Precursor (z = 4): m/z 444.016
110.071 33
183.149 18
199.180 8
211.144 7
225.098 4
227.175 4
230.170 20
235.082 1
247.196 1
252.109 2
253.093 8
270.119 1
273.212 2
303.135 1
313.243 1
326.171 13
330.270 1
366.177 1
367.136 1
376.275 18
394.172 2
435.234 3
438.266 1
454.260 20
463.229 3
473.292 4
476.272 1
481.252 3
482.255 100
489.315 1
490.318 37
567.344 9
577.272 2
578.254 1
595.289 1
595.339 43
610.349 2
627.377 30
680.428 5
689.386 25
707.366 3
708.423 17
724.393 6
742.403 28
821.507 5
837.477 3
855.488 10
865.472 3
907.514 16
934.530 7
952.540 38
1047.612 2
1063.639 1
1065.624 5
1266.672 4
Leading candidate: [TMT6plex]-DHLLLPIDHNK[TMT6plex]
Estimated confidence: 0.99
Modified residues: a TMT 6/10/11-plex tag on the N-terminus and a TMT 6/10/11-plex tag on K11 | Molecular formula: C75[13C]8H135N19[15N]2O21 | Calculated mass: 1772.0350 Da | Share of listed intensity explained: 87% | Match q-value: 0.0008 | Order not shown by the fragments: D1-H2
Peak labels:
- 110.071: imm. H
- 183.149: int(LP-CO)
- 199.180: int(LL-CO)
- 211.144: int(LP)
- 225.098: int(DH-CO)
- 227.175: int(LL)
- 230.170: tag ion
- 252.109: int(HN)
- 253.093: int(DH)
- 326.171: int(PID)
- 366.177: int(IDH)
- 367.136: int(DHN)
- 376.275: y1
- 454.260: a2
- 463.229: int(PIDH)
- 473.292: y2-NH3
- 482.255: b2
- 490.318: y2
- 567.344: a3
- 577.272: int(PIDHN)
- 595.339: b3
- 610.349: y3-NH3
- 627.377: y3
- 680.428: a4
- 708.423: b4
- 724.393: y4-H2O
- 742.403: y4
- 821.507: b5
- 837.477: y5-H2O
- 855.488: y5
- 934.530: y6-H2O
- 952.540: y6
- 1047.612: y7-H2O
- 1065.624: y7

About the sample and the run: In terms of species, the sample is from Staphylococcus aureus. Sample details: tmt mix: ticagrelor doses and temperatures (2D thermal proteome profiling). Proteins were proteolysed with trypsin. Spectra from Q Exactive.